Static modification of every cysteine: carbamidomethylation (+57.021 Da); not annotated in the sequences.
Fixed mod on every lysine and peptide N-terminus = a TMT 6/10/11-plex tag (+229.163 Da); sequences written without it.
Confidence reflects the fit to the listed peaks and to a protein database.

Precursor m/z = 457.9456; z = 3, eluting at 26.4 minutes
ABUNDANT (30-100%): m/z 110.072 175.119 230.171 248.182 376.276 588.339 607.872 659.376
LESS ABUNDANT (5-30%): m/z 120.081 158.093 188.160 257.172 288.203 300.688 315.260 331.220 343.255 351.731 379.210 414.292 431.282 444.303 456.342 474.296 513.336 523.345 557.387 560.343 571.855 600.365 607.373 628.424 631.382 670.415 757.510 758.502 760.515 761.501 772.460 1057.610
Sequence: IMNALSHK
Match probability: 0.99
Molecular formula: C55[13C]8H108N14[15N]2O15S | Error: +2.9 ppm | Explained intensity: 60% | Backbone bonds with an ion: 7 of 7 | Measured neutral mass: 1370.815 Da | Stretches of unproven order: none
Marked peaks: {"230.171": "whole tag", "376.276": "y1", "110.072": "immonium H", "588.339": "b3", "659.376": "b4", "343.255": "b1", "600.365": "y3", "513.336": "y2", "257.172": "y2(2+)", "474.296": "b2", "631.382": "a4", "315.260": "a1", "772.460": "b5", "560.343": "a3", "300.688": "y3(2+)"}

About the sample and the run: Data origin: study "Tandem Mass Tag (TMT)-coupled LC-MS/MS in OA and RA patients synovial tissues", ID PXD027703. Material from Homo sapiens was analysed. Proteins were proteolysed with trypsin. Recorded with HCD fragmentation (instrument: Q Exactive).